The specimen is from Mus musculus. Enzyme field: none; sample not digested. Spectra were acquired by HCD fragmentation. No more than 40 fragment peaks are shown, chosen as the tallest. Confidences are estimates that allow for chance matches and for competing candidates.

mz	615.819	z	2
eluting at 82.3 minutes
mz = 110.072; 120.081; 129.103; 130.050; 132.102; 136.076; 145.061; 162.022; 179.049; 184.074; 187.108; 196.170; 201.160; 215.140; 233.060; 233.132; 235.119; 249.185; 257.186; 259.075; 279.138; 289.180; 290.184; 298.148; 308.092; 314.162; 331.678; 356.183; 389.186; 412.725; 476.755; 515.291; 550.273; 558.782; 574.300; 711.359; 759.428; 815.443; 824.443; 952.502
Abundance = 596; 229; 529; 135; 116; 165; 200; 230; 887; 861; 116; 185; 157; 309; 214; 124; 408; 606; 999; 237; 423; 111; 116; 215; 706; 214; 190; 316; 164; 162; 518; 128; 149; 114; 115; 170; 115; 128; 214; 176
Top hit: HPPHIEIQM[+15.9949]L
Certainty: almost certain, 99%
Modifications: oxidation on M9 | Theoretical neutral mass: 1229.6227 Da | Backbone bonds with an ion: 5 of 9 | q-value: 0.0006 | Measured neutral mass: 1229.623 Da | Order taken from the database: H1-P2, P3-E6
Labelled peaks:
110.072	Imm-H
132.102	y1
215.140	y2-CH4SO
235.119	b2
279.138	y2
314.162	b3-H2O
356.183	b6++
389.186	y3-H2O
412.725	b7++
476.755	b8++
550.273	b9++
574.300	internal-PPHIE
711.359	b6
824.443	b7
952.502	b8